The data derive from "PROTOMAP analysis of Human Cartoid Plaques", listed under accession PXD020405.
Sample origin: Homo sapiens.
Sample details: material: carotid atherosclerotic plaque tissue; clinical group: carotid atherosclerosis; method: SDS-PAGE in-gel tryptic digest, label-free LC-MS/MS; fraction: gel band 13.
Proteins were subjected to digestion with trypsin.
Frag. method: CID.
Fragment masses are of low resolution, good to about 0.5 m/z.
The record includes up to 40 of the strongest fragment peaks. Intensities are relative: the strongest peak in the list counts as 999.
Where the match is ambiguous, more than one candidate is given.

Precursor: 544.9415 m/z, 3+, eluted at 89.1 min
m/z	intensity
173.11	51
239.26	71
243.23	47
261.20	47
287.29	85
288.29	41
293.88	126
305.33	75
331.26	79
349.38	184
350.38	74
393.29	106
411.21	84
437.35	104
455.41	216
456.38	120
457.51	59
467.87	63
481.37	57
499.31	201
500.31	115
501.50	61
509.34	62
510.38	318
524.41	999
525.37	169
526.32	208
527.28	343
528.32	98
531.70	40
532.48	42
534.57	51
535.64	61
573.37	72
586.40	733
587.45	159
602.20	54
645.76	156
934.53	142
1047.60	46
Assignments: 586.40 [y6], 293.88 [y6(2+)], 573.37 [b5], 287.29 [b5(2+)], 934.53 [b8], 467.87 [b8(2+)], 1047.60 [b9], 524.41 [b9(2+)], 587.45 [y6 isotope]
Top candidate: TPC(pam)TVSC(cam)NIPVVSGK (speculative)
Observed mass: 1631.803 Da